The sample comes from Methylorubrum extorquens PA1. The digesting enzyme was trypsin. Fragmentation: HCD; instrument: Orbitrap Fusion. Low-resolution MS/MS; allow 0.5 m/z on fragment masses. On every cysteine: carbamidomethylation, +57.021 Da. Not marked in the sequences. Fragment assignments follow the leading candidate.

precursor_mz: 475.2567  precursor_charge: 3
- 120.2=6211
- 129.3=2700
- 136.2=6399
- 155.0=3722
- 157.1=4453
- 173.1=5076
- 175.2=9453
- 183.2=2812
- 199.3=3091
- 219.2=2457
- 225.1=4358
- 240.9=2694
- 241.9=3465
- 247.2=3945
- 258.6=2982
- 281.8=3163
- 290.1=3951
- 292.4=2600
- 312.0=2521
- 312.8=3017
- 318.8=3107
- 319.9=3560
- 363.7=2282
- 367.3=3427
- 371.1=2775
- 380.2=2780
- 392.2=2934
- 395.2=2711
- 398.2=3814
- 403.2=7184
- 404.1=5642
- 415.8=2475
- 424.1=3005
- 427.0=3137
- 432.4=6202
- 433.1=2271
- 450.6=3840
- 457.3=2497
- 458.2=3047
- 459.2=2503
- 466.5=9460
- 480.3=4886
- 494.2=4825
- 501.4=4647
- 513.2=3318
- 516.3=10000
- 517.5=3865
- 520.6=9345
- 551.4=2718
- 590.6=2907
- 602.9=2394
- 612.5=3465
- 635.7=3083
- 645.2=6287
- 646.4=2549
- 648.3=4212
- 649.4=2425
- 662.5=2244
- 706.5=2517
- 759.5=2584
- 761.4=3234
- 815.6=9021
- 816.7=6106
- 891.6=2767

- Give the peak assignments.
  {"y1": 175.2, "y2": 290.1, "y3": 403.2, "y4": 516.3, "y4²⁺": 258.6, "y5": 645.2, "y7": 815.6, "y9²⁺": 520.6, "y11²⁺": 612.5, "y12³⁺": 432.4, "y1-H2O": 157.1, "b2-H2O": 183.2, "a2": 173.1, "y4 M+1": 517.5, "y7 M+1": 816.7}

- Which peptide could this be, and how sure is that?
  EAALSHGLELLDR
Probability: 99%
Runners-up: n/a